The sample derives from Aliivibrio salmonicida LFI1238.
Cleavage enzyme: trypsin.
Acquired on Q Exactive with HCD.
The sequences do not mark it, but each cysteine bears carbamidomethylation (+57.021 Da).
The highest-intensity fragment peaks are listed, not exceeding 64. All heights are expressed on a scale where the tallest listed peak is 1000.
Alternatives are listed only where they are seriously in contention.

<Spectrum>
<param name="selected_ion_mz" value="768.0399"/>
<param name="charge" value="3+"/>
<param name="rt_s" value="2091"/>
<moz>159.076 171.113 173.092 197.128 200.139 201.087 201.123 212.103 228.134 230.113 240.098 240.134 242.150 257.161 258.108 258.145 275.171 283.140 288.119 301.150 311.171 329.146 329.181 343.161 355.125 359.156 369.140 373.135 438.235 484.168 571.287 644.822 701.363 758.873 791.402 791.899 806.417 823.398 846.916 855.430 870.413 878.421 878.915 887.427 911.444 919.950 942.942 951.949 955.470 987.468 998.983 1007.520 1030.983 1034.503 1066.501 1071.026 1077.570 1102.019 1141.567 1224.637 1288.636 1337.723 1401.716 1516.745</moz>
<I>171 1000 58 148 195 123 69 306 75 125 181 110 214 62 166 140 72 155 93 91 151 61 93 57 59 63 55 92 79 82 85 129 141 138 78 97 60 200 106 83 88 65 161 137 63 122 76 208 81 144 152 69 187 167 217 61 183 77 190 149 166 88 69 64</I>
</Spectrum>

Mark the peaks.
[(275.171, "y(2) +QK"), (438.235, "y(3) +Y"), (870.413, "y(6) +REM[Oxidation]"), (1141.567, "y(9) +GTI"), (571.287, "y(9)++"), (1288.636, "y(10) +F"), (644.822, "y(10)++"), (1401.716, "y(11) +L"), (701.363, "y(11)++"), (1516.745, "y(12) +D"), (758.873, "y(12)++"), (823.398, "y(13)++ +E"), (887.427, "y(14)++ +Q"), (951.949, "y(15)++ +E"), (987.468, "y(16)++ +A"), (1030.983, "y(17)++ +S"), (1066.501, "y(18)++ +A"), (1102.019, "y(19)++ +A"), (171.113, "b(2) +VA"), (242.150, "b(3) +A"), (329.181, "b(4) +S"), (257.161, "y(2)-H2O"), (258.145, "y(2)-NH3"), (806.417, "y(6)-CH4SO"), (1077.570, "y(9)-CH4SO"), (1224.637, "y(10)-CH4SO"), (1337.723, "y(11)-CH4SO"), (791.402, "y(13)-CH4SO++"), (855.430, "y(14)-CH4SO++"), (878.421, "y(14)-H2O++"), (878.915, "y(14)-NH3++"), (919.950, "y(15)-CH4SO++"), (942.942, "y(15)-H2O++"), (955.470, "y(16)-CH4SO++"), (998.983, "y(17)-CH4SO++"), (1034.503, "y(18)-CH4SO++"), (311.171, "b(4)-H2O"), (159.076, "internal AS"), (173.092, "internal AE-CO"), (201.087, "internal AE"), (212.103, "internal AAS-H2O"), (230.113, "internal AAS"), (240.098, "internal EQ-H2O"), (258.108, "internal EQ"), (288.119, "internal SAE"), (301.150, "internal AASA"), (329.146, "internal AEQ"), (355.125, "internal QED-H2O"), (359.156, "internal ASAE"), (373.135, "internal QED"), (791.899, "y(13)-CH4SO++ isotope")]

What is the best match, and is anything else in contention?
VAASAEQEDLFGTIREM[Oxidation]YQK (almost certain)

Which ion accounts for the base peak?
The peak at m/z 171.113 is the ion b(2), which here means the first 2 residues (VA), charge 1+.

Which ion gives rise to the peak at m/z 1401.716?
m/z 1401.716 is identified as y(11), representing the last 11 residues (LFGTIREMYQK), charge 1+.

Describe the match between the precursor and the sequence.
The calculated m/z comes out at 768.0388, for an error of +1.4 ppm.

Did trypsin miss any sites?
1, after R15.